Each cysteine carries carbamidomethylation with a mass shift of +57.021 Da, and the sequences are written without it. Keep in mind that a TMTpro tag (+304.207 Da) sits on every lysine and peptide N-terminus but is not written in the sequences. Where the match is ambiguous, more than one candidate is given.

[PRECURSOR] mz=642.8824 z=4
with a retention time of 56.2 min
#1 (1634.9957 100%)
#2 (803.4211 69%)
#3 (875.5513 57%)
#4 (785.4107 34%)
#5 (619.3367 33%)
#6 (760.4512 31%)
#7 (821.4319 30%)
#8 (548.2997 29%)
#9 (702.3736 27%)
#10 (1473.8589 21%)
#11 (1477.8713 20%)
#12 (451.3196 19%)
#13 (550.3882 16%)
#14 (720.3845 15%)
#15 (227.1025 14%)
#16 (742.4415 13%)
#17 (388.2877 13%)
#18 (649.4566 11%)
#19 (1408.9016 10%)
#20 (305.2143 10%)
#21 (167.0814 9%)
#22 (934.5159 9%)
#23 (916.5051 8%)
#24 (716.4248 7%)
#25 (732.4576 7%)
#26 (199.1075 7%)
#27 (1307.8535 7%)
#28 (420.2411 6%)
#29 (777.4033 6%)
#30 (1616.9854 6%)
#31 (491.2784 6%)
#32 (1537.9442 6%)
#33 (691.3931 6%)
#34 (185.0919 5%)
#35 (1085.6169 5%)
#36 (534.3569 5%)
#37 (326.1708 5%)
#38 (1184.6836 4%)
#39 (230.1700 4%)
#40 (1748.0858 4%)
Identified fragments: int PE-CO at 199.1075, int PE at 227.1025, tag ion at 305.2143, int PEV at 326.1708, b1 at 420.2411, y1 at 451.3196, b2 at 491.2784, int TK at 534.3569, b3 at 548.2997, y2 at 550.3882, b4 at 619.3367, y3 at 649.4566, b5-H2O at 702.3736, b5 at 720.3845, int PETK at 760.4512, b6-H2O at 803.4211, b6 at 821.4319, y5 at 875.5513, b7-H2O at 916.5051, b7 at 934.5159, y6 at 1307.8535, y7 at 1408.9016, y8 at 1537.9442, y9-H2O at 1616.9854, y9 at 1634.9957, y10 at 1748.0858
Candidate sequences:
1. DAGATTIPETKPEVVK, firm, 99%
Chemical formula: C96[13C]21H197N21[15N]6O35
Intensity explained: 77%
Backbone bonds with an ion: 14 of 15
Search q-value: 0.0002
Observed mass: 2567.500 Da
Order not shown by the fragments: P12-E13

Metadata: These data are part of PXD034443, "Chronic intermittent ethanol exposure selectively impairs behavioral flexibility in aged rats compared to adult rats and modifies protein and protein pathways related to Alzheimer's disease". The sample is from Rattus norvegicus. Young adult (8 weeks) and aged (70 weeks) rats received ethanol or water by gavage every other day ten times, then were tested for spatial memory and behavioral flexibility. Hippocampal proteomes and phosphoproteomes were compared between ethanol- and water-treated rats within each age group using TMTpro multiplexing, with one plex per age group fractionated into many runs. Sample details: material: hippocampus; time: aged (70 weeks old at start); tmt mix: ethanol gavage and water gavage rats; fraction: 24. Proteins were digested with trypsin. Acquisition was done on Q Exactive HF.